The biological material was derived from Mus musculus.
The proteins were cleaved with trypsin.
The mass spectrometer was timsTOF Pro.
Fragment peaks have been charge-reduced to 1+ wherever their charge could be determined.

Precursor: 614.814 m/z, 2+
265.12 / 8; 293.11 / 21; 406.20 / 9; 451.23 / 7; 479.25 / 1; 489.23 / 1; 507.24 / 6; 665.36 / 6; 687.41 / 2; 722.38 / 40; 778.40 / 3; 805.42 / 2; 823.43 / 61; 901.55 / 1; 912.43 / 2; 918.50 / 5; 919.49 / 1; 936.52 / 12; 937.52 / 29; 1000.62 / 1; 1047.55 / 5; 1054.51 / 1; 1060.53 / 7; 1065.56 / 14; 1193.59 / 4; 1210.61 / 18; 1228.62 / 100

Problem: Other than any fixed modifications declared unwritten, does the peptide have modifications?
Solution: Yes, hydroxyisobutyrylation on K6.

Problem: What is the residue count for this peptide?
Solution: Number of residues: 9.

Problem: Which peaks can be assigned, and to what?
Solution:
- a2, 265.12
- b2, 293.11
- b3, 406.20
- y3, 451.23
- a4, 479.25
- b4-H2O, 489.23
- b4, 507.24
- y4, 665.36
- y5, 722.38
- b6, 778.40
- y6-H2O, 805.42
- y6, 823.43
- y7-H2O, 918.50
- y7-NH3, 919.49
- y7, 936.52
- y8-H2O, 1047.55
- b8, 1054.51
- y8, 1065.56
- p, 1228.62

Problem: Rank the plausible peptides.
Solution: YELTGK(+86.04)FER - fairly high

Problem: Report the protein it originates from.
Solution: Annexin A6 (Anxa6, P14824), residues 76 to 84 (other genes whose proteins hold it: 1).